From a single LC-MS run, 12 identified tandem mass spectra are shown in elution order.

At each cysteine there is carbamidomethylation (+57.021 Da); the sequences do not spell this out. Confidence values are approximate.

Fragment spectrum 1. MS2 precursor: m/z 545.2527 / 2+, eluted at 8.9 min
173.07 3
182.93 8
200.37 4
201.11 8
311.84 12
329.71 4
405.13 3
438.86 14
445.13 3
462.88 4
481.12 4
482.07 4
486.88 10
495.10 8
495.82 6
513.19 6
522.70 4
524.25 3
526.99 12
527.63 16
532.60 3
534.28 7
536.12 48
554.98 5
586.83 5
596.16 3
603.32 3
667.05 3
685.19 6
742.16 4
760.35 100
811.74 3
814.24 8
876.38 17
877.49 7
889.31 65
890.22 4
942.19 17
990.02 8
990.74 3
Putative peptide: VTEPEEEKE
ID confidence: 0.99
Theoretical neutral mass: 1088.4873 Da; Cleavages seen: 7 of 8; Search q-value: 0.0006; Taxon: Trichococcus patagoniensis; Precursor neutral mass: 1088.491 Da
Fragment annotation: 173.07 is a2, 182.93 is b2-H2O, 201.11 is b2, 311.84 is b3-H2O, 405.13 is y3, 445.13 is y7 2+, 486.88 is y8-H2O 2+, 495.82 is y8 2+, 534.28 is y4, 536.12 is prec-H2O 2+, 685.19 is b6, 742.16 is y6-H2O, 760.35 is y6, 814.24 is b7, 889.31 is y7, 890.22 is y7 isotope, 942.19 is b8

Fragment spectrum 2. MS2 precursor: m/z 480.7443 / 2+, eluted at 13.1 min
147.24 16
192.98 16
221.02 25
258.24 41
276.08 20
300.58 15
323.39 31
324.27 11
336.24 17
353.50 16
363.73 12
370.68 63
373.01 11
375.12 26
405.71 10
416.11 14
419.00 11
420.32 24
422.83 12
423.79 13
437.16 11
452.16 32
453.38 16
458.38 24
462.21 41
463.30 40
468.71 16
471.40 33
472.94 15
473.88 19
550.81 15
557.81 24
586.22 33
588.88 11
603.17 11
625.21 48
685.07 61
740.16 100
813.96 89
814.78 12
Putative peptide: GYDHIVEK
ID confidence: 0.99
Theoretical neutral mass: 959.4712 Da; Cleavages seen: 7 of 7; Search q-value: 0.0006; Taxon: Trichococcus patagoniensis; Precursor neutral mass: 959.474 Da
Fragment annotation: 147.24 is y1, 192.98 is a2, 221.02 is b2, 276.08 is y2, 336.24 is b3, 370.68 is y6 2+, 375.12 is y3, 452.16 is y7 2+, 471.40 is prec-H2O 2+, 472.94 is b4, 586.22 is b5, 625.21 is y5, 685.07 is b6, 740.16 is y6

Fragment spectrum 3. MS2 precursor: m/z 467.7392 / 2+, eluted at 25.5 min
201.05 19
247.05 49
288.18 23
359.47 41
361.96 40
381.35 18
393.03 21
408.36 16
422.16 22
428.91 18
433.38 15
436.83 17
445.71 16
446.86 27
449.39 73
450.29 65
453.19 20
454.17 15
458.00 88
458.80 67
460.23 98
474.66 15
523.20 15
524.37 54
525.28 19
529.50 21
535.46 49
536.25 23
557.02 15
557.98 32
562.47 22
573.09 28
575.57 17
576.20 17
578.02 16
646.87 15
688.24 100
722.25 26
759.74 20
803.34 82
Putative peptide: MDDLTALR
ID confidence: 0.99
Theoretical neutral mass: 933.4590 Da; Cleavages seen: 6 of 7; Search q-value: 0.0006; Taxon: Trichococcus patagoniensis; Precursor neutral mass: 933.464 Da
Fragment annotation: 247.05 is b2, 288.18 is y2, 359.47 is y3, 361.96 is b3, 460.23 is y4, 573.09 is y5, 576.20 is b5, 688.24 is y6, 803.34 is y7

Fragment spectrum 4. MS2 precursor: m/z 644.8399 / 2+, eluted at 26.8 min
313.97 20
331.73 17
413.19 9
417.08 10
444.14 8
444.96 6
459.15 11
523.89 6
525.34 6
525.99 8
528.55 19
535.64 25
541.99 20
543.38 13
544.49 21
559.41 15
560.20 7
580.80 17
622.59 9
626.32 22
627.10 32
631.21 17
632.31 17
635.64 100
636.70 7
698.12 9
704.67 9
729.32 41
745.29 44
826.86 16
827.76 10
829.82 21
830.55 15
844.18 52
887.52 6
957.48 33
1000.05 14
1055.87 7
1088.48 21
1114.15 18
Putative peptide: MTVIVNGDGLGGR
ID confidence: 0.99
Theoretical neutral mass: 1287.6605 Da; Cleavages seen: 6 of 12; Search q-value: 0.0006; Taxon: Trichococcus patagoniensis; Precursor neutral mass: 1287.665 Da
Fragment annotation: 313.97 is b3-H2O, 417.08 is a4, 459.15 is y5, 525.99 is b5-H2O, 631.21 is y7, 635.64 is prec-H2O 2+, 698.12 is b7-NH3, 745.29 is y8, 830.55 is b8, 844.18 is y9, 887.52 is b9, 957.48 is y10

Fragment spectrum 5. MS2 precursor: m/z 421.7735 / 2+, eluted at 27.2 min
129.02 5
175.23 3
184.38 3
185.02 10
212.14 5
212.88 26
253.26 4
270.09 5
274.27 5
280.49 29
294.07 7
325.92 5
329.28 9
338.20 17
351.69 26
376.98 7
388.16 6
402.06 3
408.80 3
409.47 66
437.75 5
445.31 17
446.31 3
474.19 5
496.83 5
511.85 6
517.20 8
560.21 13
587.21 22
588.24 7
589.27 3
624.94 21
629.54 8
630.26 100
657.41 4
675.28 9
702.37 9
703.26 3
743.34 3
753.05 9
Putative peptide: VIIDAIKA
ID confidence: 0.99
Theoretical neutral mass: 841.5273 Da; Cleavages seen: 7 of 7; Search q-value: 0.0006; Taxon: Trichococcus patagoniensis; Precursor neutral mass: 841.532 Da
Fragment annotation: 185.02 is a2, 212.88 is b2, 325.92 is b3, 402.06 is y4, 511.85 is b5, 517.20 is y5, 624.94 is b6, 630.26 is y6, 743.34 is y7, 753.05 is b7

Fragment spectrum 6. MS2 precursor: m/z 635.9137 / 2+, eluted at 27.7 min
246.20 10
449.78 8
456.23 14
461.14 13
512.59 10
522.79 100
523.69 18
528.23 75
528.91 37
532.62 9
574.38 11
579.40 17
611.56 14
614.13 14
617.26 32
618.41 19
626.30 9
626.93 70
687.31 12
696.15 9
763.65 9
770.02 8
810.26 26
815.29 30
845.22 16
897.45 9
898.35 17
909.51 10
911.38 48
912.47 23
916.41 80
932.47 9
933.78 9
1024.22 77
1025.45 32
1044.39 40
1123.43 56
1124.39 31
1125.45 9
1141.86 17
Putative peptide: LIKTQLLSGGLK
ID confidence: 0.99
Theoretical neutral mass: 1269.8020 Da; Cleavages seen: 8 of 11; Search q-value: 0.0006; Taxon: Trichococcus patagoniensis; Precursor neutral mass: 1269.813 Da
Fragment annotation: 456.23 is b4, 461.14 is y5, 522.79 is y10 2+, 574.38 is y6, 579.40 is y11 2+, 626.93 is prec-H2O 2+, 687.31 is y7, 810.26 is b7, 815.29 is y8, 897.45 is b8, 898.35 is y9-H2O, 916.41 is y9, 1044.39 is y10

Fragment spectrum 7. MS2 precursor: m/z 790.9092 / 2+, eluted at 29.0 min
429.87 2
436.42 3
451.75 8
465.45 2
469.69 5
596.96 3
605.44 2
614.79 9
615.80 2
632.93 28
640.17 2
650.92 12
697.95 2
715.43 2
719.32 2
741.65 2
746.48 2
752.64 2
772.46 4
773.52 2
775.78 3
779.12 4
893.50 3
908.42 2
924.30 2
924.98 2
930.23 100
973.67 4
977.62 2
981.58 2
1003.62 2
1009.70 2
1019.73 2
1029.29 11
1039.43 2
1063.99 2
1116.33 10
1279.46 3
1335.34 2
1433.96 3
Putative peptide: STLYSVPDCQAIVK
ID confidence: 0.90
Theoretical neutral mass: 1579.7916 Da; Cleavages seen: 5 of 13; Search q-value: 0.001; Taxon: Trichococcus patagoniensis; Precursor neutral mass: 1579.804 Da
Fragment annotation: 465.45 is y8 2+, 632.93 is b6-H2O, 930.23 is y8, 1029.29 is y9, 1116.33 is y10, 1279.46 is y11, 1335.34 is b12

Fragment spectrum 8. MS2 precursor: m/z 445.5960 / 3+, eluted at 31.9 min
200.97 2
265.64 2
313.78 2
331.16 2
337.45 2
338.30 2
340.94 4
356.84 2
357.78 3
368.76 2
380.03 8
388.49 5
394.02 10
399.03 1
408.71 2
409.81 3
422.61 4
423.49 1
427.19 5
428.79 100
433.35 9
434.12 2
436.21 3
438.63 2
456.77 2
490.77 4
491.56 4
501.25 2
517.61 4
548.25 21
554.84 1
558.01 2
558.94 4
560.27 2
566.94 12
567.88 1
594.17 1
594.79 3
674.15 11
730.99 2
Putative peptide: KFIGIDLGGTSVK
ID confidence: 0.98
Theoretical neutral mass: 1333.7606 Da; Cleavages seen: 3 of 12; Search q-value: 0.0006; Taxon: Trichococcus patagoniensis; Precursor neutral mass: 1333.766 Da
Fragment annotation: 331.16 is y7 2+, 394.02 is b7 2+, 422.61 is b8 2+, 548.25 is y6, 674.15 is b6

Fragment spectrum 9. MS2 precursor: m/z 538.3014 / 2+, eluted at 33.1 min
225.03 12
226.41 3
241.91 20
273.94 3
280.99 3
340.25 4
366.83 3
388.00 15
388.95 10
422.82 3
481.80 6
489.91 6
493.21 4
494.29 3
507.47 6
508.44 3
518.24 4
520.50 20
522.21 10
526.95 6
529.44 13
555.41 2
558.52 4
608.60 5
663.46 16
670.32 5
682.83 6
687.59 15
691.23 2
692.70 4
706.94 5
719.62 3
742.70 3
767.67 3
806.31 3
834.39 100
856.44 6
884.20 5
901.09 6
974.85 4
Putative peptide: LQFEGINVR
ID confidence: 0.99
Theoretical neutral mass: 1074.5822 Da; Cleavages seen: 5 of 8; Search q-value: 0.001; Taxon: Trichococcus patagoniensis; Precursor neutral mass: 1074.588 Da
Fragment annotation: 225.03 is b2-NH3, 241.91 is b2, 273.94 is y2, 388.00 is y3, 481.80 is y8 2+, 518.24 is b4, 529.44 is prec-H2O 2+, 834.39 is y7, 884.20 is b8-NH3

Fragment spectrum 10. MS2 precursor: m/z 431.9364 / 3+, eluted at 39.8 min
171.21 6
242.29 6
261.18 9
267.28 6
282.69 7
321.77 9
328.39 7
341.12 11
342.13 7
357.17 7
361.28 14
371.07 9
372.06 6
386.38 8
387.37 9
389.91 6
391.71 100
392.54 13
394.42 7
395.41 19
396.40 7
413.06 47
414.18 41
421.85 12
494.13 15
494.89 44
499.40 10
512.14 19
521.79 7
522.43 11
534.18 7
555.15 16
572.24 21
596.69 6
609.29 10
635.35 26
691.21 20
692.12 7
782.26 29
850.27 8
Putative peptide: ALGNGVPIGALLAK
ID confidence: 0.99
Theoretical neutral mass: 1292.7816 Da; Cleavages seen: 5 of 13; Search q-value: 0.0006; Taxon: Trichococcus patagoniensis; Precursor neutral mass: 1292.787 Da
Fragment annotation: 391.71 is y8 2+, 413.06 is b5, 494.13 is b6-H2O, 512.14 is b6, 555.15 is y12 2+ or y6-NH3, 572.24 is y6, 609.29 is b7, 782.26 is y8, 850.27 is b10

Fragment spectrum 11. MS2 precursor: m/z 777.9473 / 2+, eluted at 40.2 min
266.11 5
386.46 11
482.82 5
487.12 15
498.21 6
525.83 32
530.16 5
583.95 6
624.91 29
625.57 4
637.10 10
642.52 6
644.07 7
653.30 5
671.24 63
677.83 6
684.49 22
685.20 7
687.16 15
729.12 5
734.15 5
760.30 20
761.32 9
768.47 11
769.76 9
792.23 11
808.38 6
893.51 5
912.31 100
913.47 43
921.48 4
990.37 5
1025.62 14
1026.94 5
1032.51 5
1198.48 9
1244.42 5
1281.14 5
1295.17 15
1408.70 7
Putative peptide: VSVDELPQSINILK
ID confidence: 0.90
Theoretical neutral mass: 1553.8665 Da; Cleavages seen: 5 of 13; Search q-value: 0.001; Taxon: Trichococcus patagoniensis; Precursor neutral mass: 1553.880 Da
Fragment annotation: 487.12 is y4, 530.16 is b5, 624.91 is b6-H2O, 687.16 is y6, 768.47 is prec-H2O 2+, 769.76 is prec-NH3 2+, 912.31 is y8, 913.47 is y8 isotope, 1025.62 is y9, 1408.70 is b13

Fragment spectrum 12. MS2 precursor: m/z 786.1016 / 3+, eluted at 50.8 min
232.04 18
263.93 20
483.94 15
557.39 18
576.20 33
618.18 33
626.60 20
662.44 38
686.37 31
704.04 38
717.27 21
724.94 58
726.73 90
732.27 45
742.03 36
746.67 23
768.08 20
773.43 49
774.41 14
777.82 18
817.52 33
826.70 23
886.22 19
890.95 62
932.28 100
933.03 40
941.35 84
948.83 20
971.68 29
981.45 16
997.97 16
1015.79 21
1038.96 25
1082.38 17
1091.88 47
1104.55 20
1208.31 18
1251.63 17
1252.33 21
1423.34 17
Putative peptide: GIELATQAAVKGLAEISQTVNSR
ID confidence: 0.90
Theoretical neutral mass: 2355.2758 Da; Cleavages seen: 10 of 22; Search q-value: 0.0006; Taxon: Trichococcus patagoniensis; Precursor neutral mass: 2355.283 Da
Fragment annotation: 483.94 is b5, 576.20 is y5, 626.60 is b13 2+, 662.44 is b14 2+, 686.37 is y20 3+, 704.04 is y6, 726.73 is b15 2+, 777.82 is y15-H2O 2+, 826.70 is b17 2+, 886.22 is y17 2+ or y8-H2O, 890.95 is b18 2+, 932.28 is b19-H2O 2+, 941.35 is b19 2+, 1038.96 is b21-H2O 2+, 1082.38 is b11, 1091.88 is b22 2+, 1104.55 is y10, 1252.33 is b13

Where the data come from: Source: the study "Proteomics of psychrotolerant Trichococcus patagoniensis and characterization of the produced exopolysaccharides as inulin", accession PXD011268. Material from Trichococcus patagoniensis was analysed. Conditions of this sample: strain: DSM 18806T; material: cells; treatment: growth at 0 °C; extract: French press lysate, in-gel tryptic digest; fraction: gel slice c. The proteins had been digested by trypsin. Run on LTQ Orbitrap, fragmented with CID. Fragment tolerance: 0.5 m/z.